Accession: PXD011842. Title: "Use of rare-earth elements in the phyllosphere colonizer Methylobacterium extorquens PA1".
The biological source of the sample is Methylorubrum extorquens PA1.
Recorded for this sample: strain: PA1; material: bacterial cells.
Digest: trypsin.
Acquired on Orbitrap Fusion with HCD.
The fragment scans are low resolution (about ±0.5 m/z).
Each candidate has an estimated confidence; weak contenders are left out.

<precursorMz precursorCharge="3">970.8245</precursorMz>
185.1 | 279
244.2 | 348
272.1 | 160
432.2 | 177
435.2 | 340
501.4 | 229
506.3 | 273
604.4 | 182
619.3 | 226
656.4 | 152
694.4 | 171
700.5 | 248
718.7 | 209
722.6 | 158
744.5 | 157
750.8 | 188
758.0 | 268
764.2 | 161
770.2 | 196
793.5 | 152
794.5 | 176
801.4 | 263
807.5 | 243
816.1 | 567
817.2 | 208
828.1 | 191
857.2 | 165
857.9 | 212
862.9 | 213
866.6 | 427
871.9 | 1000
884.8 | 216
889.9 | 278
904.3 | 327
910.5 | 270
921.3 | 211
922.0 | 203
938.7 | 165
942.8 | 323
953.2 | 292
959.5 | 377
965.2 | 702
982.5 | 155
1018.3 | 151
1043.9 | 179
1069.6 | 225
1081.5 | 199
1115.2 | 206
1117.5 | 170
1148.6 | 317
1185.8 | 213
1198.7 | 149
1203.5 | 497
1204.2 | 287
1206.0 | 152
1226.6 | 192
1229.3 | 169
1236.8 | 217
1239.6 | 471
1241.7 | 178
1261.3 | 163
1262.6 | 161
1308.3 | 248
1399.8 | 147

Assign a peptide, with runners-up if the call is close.
ALLHASEAFEEANKHFSELGIDVGTPK
Confidence: near certain

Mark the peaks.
{"185.1": "b2", "244.2": "y2", "435.2": "b4", "501.4": "y5", "506.3": "b5", "700.5": "y13(2+)", "793.5": "b8", "816.1": "b15-H2O(2+)", "857.2": "y16(2+)", "871.9": "y24(3+)", "921.3": "y17(2+)", "1069.6": "b10", "1198.7": "b11", "1203.5": "y22(2+)", "1262.6": "y12", "1399.8": "y13"}